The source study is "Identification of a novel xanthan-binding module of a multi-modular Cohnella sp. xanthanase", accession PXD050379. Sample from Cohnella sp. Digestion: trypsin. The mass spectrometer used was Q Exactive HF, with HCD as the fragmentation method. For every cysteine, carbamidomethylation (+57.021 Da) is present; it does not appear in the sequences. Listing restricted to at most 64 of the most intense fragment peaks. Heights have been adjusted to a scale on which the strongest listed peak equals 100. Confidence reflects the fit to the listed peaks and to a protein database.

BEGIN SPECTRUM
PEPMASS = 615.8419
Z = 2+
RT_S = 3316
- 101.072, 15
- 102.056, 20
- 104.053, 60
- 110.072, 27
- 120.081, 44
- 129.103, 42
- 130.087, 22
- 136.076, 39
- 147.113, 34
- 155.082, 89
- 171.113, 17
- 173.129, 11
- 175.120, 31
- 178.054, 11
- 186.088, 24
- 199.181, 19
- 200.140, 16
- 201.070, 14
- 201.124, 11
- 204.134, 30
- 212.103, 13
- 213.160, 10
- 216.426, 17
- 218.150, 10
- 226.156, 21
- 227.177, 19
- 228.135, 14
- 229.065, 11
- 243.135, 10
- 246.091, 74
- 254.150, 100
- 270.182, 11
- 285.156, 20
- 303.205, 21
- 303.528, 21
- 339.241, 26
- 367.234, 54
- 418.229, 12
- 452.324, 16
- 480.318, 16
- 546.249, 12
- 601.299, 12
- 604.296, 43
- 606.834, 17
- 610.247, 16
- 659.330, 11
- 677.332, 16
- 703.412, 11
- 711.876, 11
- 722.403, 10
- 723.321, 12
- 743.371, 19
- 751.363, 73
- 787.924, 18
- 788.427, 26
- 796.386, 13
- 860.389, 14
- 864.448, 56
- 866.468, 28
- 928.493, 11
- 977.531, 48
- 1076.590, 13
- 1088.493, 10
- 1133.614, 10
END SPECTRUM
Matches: {"PGVLLFGEDVGK": "99%"}
Chemical formula: C57H91N13O17 | Calculated monoisotopic mass: 1229.6656 Da | Mass error: +3.0 ppm | Matched intensity: 55% | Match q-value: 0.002 | Protein: Alpha-ketoacid dehydrogenase subunit beta (KB449_11985, A0ABT6TFT4) | Protein positions: 22-33
Ions assigned: 102.056 immonium E, 120.081 immonium F, 129.103 y1-H2O, 130.087 y1-NH3, 147.113 y1, 155.082 b2, 199.181 int LL-CO, 204.134 y2, 213.160 int VL, 226.156 a3, 227.177 int LL, 254.150 b3, 270.182 int GVL, 303.205 y3, 339.241 a4, 367.234 b4, 418.229 y4, 452.324 a5, 480.318 b5, 604.296 y6, 606.834 precursor-H2O++, 751.363 y7, 864.448 y8, 977.531 y9, 1076.590 y10, 1133.614 y11